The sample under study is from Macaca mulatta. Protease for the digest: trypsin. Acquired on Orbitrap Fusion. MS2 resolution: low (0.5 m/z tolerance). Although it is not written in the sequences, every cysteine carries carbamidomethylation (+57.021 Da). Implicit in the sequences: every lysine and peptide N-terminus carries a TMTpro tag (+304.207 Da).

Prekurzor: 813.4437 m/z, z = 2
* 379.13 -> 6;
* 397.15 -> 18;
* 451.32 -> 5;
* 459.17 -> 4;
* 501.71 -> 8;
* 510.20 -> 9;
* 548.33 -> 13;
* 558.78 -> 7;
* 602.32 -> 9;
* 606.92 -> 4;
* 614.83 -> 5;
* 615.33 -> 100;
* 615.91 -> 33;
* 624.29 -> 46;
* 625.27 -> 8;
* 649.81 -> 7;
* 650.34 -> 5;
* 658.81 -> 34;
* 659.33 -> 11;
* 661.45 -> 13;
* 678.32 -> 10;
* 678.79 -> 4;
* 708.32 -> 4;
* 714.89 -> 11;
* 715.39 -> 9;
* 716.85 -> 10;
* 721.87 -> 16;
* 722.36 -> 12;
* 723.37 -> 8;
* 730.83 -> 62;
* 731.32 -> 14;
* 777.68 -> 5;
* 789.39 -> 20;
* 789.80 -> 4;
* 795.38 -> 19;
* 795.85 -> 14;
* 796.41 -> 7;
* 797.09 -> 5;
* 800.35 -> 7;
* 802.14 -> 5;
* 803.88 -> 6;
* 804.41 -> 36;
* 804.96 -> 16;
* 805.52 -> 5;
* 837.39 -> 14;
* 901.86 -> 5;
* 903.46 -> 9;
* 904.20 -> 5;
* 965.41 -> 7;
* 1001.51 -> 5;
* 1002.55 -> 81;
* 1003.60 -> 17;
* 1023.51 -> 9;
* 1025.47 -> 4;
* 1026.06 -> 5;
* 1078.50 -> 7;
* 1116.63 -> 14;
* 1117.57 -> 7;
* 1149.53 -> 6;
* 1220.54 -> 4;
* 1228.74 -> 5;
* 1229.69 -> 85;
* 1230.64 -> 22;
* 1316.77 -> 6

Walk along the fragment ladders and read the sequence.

A precursor at m/z 813.4437 with charge 2+ means a neutral mass of 1624.873 Da.

Series: y; read from: C-terminus; start: water plus a proton (19.018):
y(n) 397.15: +378.13 = a gap (residues unknown)
y(n) 510.20: +113.05 = L/I
y(n) 624.29: +114.09 = N
y(n) 837.39: +213.10 = a gap that fits G + R, or N + V (order open)
y(n) 965.41: +128.02 = Q
y(n) 1078.50: +113.09 = L/I
y(n) 1149.53: +71.03 = A
y(n) 1220.54: +71.01 = A
The whole peptide (MH+) lies 405.34 above the last y ion, matching T with the terminal +304.21

The b ions, taken from the N-terminus, build up from a proton (1.007):
b(n) 548.33: +547.32 = a gap that fits D + Q, or E + N, or G + W, or R + S, after taking off the terminal +304.21 (order open)
b(n) 661.45: +113.12 = L/I
b(n) 789.39: +127.94 = Q
b(n) 903.46: +114.07 = N
b(n) 1002.55: +99.09 = V
b(n) 1116.63: +114.08 = N
b(n) 1229.69: +113.06 = L/I
b(n) 1316.77: +87.08 = S
Delta mass, final b ion to full peptide (MH+ minus water): 291.10 = a gap that fits C(+57.02) + M, or Q + Y (order open)

What the steps support is TAALQNVNLS[291.10]; they leave the rest open. Each L may be isoleucine.

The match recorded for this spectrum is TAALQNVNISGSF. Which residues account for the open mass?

The gap of 291.10 is GSF, calculated 291.122.
Total: 1624.875 Da calculated, 1624.873 Da from the precursor.

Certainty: 99%
Ion assignments: 397.15 = y4, 510.20 = y5, 624.29 = y6, 837.39 = y8, 965.41 = y9, 1078.50 = y10, 1149.53 = y11, 1220.54 = y12, 548.33 = b3, 661.45 = b4, 789.39 = b5, 903.46 = b6, 1002.55 = b7, 1116.63 = b8, 1229.69 = b9, 1316.77 = b10, 379.13 = y4-H2O, 459.17 = b2-H2O, 804.41 = p-H2O²⁺, 625.27 = y6+i, 1003.60 = b7+i, 1117.57 = b8+i, 1230.64 = b9+i